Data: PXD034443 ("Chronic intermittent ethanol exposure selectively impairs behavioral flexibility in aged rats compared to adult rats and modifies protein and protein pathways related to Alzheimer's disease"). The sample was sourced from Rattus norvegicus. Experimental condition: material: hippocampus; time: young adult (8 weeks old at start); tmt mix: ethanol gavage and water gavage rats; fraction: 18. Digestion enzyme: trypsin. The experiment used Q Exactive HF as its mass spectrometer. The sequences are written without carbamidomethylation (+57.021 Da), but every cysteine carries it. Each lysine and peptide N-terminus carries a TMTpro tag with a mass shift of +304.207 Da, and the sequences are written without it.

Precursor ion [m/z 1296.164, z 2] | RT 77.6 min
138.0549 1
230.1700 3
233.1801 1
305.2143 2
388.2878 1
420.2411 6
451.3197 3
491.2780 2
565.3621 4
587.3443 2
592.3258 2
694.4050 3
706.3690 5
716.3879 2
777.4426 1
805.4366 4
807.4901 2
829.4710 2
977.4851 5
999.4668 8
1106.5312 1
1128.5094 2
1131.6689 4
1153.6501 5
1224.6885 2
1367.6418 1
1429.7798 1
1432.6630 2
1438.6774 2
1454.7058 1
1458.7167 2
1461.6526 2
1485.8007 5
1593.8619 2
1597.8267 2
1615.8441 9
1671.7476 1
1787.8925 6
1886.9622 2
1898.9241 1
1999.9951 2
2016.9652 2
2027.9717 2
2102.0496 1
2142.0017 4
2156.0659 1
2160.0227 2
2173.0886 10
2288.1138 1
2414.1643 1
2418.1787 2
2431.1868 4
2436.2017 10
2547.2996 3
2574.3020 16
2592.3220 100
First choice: DATNVGDEGGFAPNILENK with a sodium ion in place of a proton (+21.982 Da) (unlocalised), good, 90%
Marked peaks: {"451.32": "y1", "565.36": "y2", "716.39": "y3", "829.47": "y4", "1153.65": "y7", "1224.69": "y8", "1485.80": "y11", "2000.00": "y16", "420.24": "b1", "491.28": "b2", "592.33": "b3", "706.37": "b4", "805.44": "b5", "977.49": "b7", "1106.53": "b8", "1367.64": "b11", "1438.68": "b12", "1597.83": "y12-17", "777.44": "a5", "305.21": "intact tag"}